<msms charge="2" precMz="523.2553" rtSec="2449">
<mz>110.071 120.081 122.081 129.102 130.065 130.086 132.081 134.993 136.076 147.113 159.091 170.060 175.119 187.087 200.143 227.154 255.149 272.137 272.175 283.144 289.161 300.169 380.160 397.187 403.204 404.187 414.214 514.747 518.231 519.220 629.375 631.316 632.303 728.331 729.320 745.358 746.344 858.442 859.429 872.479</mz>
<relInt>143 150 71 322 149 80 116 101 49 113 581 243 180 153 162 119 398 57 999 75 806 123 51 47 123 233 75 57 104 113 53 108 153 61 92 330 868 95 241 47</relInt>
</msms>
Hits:
* WINLDN(+0.98)NR (prob. 98%)
Modified residues: deamidation on N6
Elemental formula: C45H68N14O15
Theoretical neutral mass: 1044.4989 Da
Mass error: -2.7 ppm
Explained intensity: 58%
Cleavages seen: 7 of 7
Protein match: Prolargin (PRELP, P51888)
Taxon: Homo sapiens
Neutral mass: 1044.496 Da
Stretches of unproven order: none
Fragment matches:
- 159.091: immonium W
- 175.119: y1
- 272.137: y2-NH3
- 272.175: a2
- 289.161: y2
- 300.169: b2
- 397.187: b3-NH3
- 404.187: y3
- 414.214: b3
- 514.747: precursor-NH3++
- 519.220: y4
- 632.303: y5
- 728.331: y6-H2O
- 729.320: y6-NH3
- 746.344: y6
- 859.429: y7

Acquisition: This one is from Homo sapiens. Conditions of this sample: run type: fraction series; material: ureter tissue; clinical group: healthy; extract: whole tissue protein extract, OFFGel isoelectric focusing prefractionation, tryptic digest; method: Q Exactive, 120 min reversed-phase gradient, DDA; fraction: OFFGel fraction 7. Proteolysis: trypsin. Spectra were acquired by HCD fragmentation.